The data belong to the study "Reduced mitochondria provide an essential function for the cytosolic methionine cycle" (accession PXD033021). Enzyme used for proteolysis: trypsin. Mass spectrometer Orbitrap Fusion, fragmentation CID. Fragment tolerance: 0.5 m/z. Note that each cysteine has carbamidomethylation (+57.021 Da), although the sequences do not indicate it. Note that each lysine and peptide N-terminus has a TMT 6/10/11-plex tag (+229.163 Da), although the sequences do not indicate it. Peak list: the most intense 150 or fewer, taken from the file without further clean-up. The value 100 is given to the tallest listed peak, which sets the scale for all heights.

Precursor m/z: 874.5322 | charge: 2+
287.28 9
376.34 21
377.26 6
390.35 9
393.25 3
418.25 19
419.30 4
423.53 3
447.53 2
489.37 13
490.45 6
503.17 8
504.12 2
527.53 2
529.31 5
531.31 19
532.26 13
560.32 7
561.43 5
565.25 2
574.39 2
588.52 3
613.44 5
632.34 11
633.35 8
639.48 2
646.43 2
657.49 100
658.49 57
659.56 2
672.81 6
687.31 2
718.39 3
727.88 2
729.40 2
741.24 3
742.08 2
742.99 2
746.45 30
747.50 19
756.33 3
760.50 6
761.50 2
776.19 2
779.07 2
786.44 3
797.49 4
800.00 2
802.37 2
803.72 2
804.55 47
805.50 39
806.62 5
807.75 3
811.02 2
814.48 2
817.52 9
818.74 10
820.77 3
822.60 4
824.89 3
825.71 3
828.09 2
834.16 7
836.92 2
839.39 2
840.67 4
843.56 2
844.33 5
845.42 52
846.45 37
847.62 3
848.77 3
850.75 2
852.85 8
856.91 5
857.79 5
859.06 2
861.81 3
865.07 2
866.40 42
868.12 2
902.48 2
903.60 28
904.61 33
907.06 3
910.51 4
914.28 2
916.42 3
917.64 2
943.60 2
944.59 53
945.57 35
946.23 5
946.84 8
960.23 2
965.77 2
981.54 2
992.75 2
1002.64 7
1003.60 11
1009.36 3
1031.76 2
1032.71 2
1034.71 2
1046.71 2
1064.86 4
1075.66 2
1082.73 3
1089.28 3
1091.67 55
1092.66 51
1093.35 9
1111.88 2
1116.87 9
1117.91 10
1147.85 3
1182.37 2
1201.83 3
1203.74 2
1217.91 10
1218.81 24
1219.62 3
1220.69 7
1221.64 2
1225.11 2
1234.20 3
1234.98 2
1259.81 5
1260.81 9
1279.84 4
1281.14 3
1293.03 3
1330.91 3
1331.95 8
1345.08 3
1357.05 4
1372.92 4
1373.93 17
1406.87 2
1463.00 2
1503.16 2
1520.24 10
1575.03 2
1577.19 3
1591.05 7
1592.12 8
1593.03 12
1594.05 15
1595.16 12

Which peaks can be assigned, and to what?
287.28 b1, 376.34 y1, 377.26 y1 isotope, 390.35 a2, 418.25 b2, 419.30 b2 isotope, 489.37 y2, 531.31 b3, 632.34 b4, 639.48 y4-H2O, 657.49 y4, 658.49 y4 isotope, 718.39 a5, 729.40 b5-NH3, 746.45 b5, 747.50 b5 isotope, 804.55 y5, 817.52 a6, 845.42 b6, 866.40 precursor-NH3++, 903.60 y6, 944.59 b7, 945.57 b7 isotope, 1002.64 y7, 1091.67 b8, 1116.87 y8, 1217.91 y9, 1259.81 b10, 1330.91 y10, 1372.92 b11

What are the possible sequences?
1. GMITNVVFPALK (high, 99%)

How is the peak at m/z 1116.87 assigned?
It is y8 at m/z 1116.87: the last 8 residues (NVVFPALK), charge 1+.

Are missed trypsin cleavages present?
There are none.